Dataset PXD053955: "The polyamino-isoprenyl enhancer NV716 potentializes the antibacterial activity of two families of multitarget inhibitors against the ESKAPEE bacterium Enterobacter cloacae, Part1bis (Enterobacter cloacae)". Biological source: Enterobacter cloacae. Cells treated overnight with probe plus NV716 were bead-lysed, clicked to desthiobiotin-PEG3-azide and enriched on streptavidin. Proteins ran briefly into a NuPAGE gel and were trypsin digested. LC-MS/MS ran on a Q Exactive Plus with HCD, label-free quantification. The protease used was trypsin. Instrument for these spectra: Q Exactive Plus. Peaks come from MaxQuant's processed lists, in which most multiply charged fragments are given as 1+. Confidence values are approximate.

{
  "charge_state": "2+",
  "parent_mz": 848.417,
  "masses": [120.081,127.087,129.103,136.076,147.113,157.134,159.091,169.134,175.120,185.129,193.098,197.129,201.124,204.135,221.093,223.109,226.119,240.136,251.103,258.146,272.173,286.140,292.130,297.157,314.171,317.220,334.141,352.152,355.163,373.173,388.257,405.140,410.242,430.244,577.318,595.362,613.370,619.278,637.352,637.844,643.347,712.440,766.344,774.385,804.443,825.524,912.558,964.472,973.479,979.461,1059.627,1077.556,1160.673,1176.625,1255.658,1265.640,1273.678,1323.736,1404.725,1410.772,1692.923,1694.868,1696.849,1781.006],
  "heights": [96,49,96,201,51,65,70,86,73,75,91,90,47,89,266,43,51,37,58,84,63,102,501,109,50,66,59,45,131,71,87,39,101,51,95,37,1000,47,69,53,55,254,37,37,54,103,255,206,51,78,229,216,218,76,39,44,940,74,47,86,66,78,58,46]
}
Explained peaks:
120.081 → imm F
136.076 → imm Y
175.120 → y1
193.098 → a2
221.093 → b2
272.173 → y2
292.130 → b3
430.244 → y4
577.318 → y5
804.443 → y7
964.472 → y8
1077.556 → y9
1176.625 → y10
1255.658 → y11-H2O
1273.678 → y11
1404.725 → y12
Candidate: GYAMPVLC[Carbamidomethyl]NLFGTPR
Chance of being right: 0.99
PTMs: carbamidomethylation on C8
Chemical formula: C76H118N20O20S2
Calculated mass: 1694.8273 Da
Share of listed intensity explained: 38%
Bonds covered: 11 of 14
Protein match: 3-octaprenyl-4-hydroxybenzoate carboxy-lyase (ubiD, A0ABD0BRJ7)
Position in protein: 58-72
Taxon: Enterobacter cloacae
Precursor neutral mass: 1694.819 Da
Order not shown by the fragments: G1-Y2, N9-L10, G12-T13